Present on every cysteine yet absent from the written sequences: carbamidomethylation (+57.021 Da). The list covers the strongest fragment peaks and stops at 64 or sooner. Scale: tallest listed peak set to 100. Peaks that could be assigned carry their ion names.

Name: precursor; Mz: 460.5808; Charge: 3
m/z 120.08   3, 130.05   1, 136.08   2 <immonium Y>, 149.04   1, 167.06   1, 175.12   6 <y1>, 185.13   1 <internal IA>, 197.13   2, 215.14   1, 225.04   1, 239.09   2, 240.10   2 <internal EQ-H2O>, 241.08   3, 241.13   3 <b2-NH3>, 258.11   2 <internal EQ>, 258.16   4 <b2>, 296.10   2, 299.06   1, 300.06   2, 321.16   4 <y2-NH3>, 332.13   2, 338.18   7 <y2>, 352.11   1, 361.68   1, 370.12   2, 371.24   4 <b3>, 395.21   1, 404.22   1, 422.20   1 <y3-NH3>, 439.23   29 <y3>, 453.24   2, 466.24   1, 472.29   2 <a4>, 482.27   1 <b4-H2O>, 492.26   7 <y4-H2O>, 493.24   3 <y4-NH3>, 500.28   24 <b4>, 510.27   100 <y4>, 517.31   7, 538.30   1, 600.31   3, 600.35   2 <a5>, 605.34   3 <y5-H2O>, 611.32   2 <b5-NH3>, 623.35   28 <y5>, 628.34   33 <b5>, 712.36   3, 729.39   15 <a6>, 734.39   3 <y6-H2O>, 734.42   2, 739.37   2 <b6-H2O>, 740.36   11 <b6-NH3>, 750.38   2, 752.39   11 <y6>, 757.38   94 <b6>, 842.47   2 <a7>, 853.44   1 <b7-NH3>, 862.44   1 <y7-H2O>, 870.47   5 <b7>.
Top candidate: TRLEQEIATYR
Match probability: 99%
Alternative assignments: n/a
Calculated mass: 1378.7205 Da | Error: +0.1 ppm | Matched intensity: 89% | Backbone bonds with an ion: 9 of 10 | Precursor neutral mass: 1378.721 Da | Residues the ladder does not order: T1-R2

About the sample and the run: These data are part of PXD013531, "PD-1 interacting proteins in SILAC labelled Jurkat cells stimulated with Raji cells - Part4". In terms of species, the sample is from Homo sapiens. Recorded for this sample: strain: Jurkat T cells with heavy-labelled Raji B cells; material: PD-1-OST affinity-purified complexes from cell lysate; extract: Strep-Tactin affinity purification. Digestion was done with trypsin. Mass spectrometer: Orbitrap Fusion Lumos. The software merged each recognised isotope cluster into one peak at charge 1.